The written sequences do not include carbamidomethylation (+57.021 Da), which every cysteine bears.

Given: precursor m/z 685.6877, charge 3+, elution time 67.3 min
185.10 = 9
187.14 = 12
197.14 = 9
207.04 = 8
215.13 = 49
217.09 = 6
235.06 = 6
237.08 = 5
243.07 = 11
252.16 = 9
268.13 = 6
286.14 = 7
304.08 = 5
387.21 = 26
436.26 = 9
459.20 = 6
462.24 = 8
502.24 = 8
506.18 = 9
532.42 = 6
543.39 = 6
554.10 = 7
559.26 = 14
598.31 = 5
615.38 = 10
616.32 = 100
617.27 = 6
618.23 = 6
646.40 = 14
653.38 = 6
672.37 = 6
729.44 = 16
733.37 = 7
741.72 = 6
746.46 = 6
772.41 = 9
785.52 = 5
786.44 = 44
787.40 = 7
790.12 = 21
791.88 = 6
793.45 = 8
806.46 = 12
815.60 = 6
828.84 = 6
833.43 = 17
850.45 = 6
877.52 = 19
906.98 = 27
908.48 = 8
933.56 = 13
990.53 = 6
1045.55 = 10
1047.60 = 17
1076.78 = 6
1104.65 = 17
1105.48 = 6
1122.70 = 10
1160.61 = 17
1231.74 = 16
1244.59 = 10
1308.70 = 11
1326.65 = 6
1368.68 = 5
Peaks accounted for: 185.10 y(1), 215.13 a(2), 243.07 b(2), 268.13 y(2)-H2O, 286.14 y(2), 387.21 y(3), 459.20 b(4)-H2O, 502.24 y(4), 559.26 y(5), 598.31 y(6)-H2O, 616.32 y(6), 617.27 y(6) M+1, 729.44 y(7), 741.72 y(14)++, 786.44 y(8), 787.40 y(8) M+1, 790.12 y(15)++, 806.46 b(7)-H2O, 833.43 y(16)++, 877.52 b(8)-H2O, 906.98 y(17)++, 933.56 y(9), 990.53 b(9)-H2O, 1047.60 y(10), 1104.65 b(10)-H2O, 1105.48 b(10)-H2O M+1, 1122.70 b(10), 1160.61 y(11), 1231.74 y(12), 1308.70 b(12)-H2O, 1326.65 b(12), 1368.68 y(13)
Possible peptides:
- ELFSPLHALNFGIGGDTTR(+10.01): very high
Precursor mass error: -2.3 ppm; Share of listed intensity explained: 69%; Bonds covered: 17 of 18; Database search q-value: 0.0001; Protein match: Platelet-activating factor acetylhydrolase IB subunit alpha2 (PAFAH1B2, P68402); Species: Homo sapiens; Neutral mass: 2054.041 Da

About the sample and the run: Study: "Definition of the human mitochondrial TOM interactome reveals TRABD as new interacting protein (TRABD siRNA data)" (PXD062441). Sample organism: Homo sapiens. Recorded for this sample: strain: HEK293 Flp-In T-REx; material: whole cell lysate; medium: SILAC DMEM high glucose with 10% dialyzed FBS; time: 72 h after siRNA transfection; silac mix: TRABD siRNA versus non-targeting siRNA. The proteins underwent trypsin digestion. MS instrument: Orbitrap Ascend | fragmentation: HCD. Low-resolution MS/MS; allow 0.5 m/z on fragment masses.